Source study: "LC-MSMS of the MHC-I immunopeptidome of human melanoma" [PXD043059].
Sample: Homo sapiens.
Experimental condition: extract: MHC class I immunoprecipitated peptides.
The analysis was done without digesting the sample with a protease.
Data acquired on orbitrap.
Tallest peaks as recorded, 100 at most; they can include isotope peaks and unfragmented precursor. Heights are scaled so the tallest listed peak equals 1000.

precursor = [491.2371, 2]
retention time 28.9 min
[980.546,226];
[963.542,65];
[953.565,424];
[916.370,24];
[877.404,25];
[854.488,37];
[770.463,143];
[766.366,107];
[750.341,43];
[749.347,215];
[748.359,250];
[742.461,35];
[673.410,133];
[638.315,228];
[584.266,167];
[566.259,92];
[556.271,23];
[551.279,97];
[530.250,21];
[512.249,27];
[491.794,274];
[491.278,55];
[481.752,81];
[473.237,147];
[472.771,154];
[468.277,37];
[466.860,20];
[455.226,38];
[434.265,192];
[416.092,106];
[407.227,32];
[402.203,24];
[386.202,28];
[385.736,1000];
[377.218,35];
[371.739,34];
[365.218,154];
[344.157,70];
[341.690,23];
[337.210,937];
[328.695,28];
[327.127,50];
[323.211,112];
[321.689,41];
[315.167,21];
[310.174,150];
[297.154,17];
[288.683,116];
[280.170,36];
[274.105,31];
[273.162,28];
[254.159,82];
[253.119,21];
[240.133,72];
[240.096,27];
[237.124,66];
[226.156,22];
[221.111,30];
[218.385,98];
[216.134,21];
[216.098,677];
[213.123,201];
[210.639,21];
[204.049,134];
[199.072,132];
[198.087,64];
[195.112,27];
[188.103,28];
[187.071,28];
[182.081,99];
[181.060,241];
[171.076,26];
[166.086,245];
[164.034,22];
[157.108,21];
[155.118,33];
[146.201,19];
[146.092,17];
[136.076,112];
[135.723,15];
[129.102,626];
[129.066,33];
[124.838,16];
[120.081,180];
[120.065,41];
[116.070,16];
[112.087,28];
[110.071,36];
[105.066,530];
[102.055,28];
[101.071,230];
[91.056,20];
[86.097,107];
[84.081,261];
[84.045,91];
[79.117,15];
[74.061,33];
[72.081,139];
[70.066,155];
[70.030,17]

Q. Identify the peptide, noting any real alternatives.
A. SQQSGEKAF, 0.99

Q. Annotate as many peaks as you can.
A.
84.05 immonium E-H2O
84.08 immonium K-NH3
101.07 immonium Q
102.06 immonium E
120.08 immonium F
166.09 y1
188.10 a2
198.09 b2-H2O
199.07 b2-NH3
216.10 b2
237.12 y2
274.11 internal SGE
297.15 internal GEK-H2O
315.17 internal GEK
327.13 b3-NH3
344.16 b3
365.22 y3
386.20 internal GEKA
551.28 y5
638.32 y6
748.36 y7-H2O
749.35 y7-NH3
766.37 y7
877.40 y8-NH3

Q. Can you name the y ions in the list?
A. y1, y2, y3, y5, y6 and y7.

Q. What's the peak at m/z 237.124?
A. The signal at m/z 237.124 corresponds to y2, namely the last 2 residues (AF), charge 1+.

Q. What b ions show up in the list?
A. b2 and b3.